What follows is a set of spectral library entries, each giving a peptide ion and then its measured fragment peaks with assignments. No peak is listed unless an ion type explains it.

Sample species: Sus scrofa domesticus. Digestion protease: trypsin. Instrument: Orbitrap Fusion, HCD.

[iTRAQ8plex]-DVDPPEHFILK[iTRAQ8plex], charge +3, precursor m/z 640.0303
110.072 [35.7] immonium H
249.099 [4.0] internal EH-H2O
257.140 [4.5] internal HF-CO
267.109 [8.8] internal EH
285.133 [6.8] internal HF
324.155 [6.3] internal PPE
364.161 [3.3] internal PEH
420.234 [29.6] b(1)
451.313 [34.0] y(1)
481.315 [3.5] y(5)²⁺
519.304 [10.3] b(2)
547.773 [6.5] b(7)²⁺
564.398 [19.3] y(2)
594.358 [4.4] y(7)²⁺
608.284 [5.0] internal PPEHF
616.321 [4.2] b(3)-H2O
634.330 [100.0] b(3)
642.883 [15.5] y(8)²⁺
677.482 [12.7] y(3)
731.385 [5.1] b(4)
824.553 [10.1] y(4)
957.478 [10.9] b(6)
961.609 [2.9] y(5)
ID confidence: 0.99

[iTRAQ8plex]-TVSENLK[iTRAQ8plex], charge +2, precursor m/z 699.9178
406.255 [75.8] b(1)
451.313 [100.0] y(1)
477.329 [18.1] a(2)
487.314 [29.1] b(2)-H2O
505.325 [55.9] b(2)
564.397 [19.4] y(2)
678.441 [48.6] y(3)
690.911 [17.1] p-H2O²⁺
721.400 [64.2] b(4)
817.433 [12.3] b(5)-H2O
835.441 [75.1] b(5)
894.517 [36.0] y(5)
948.530 [37.5] b(6)
993.599 [21.7] y(6)
ID confidence: 0.95

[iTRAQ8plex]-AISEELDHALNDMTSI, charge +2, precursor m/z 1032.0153
110.072 [61.5] immonium H
209.104 [10.3] internal HA
225.099 [6.8] internal DH-CO
230.077 [8.9] internal ND
253.092 [5.3] internal DH
324.130 [6.6] internal DHA
343.161 [7.7] internal LND
348.251 [6.7] a(1)
361.117 [5.1] internal NDM
376.245 [78.7] b(1)
414.200 [5.8] internal ALND
437.214 [6.2] internal LDHA
461.335 [7.5] a(2)
489.330 [33.3] b(2)
576.359 [8.2] b(3)
591.311 [6.5] b(8)-H2O²⁺
600.312 [90.0] b(8)²⁺
626.825 [5.9] b(9)-H2O²⁺
635.831 [59.9] b(9)²⁺
692.375 [15.9] b(10)²⁺
705.405 [16.6] b(4)
749.396 [13.8] b(11)²⁺
797.905 [5.7] b(12)-H2O²⁺
798.400 [14.2] b(12)-NH3²⁺
806.908 [59.6] b(12)²⁺
834.449 [33.7] b(5)
872.427 [4.8] b(13)²⁺
913.945 [5.2] b(14)-H2O²⁺
947.529 [17.6] b(6)
1062.557 [100.0] b(7)
1199.609 [12.9] b(8)
1270.647 [7.5] b(9)
ID confidence: 0.99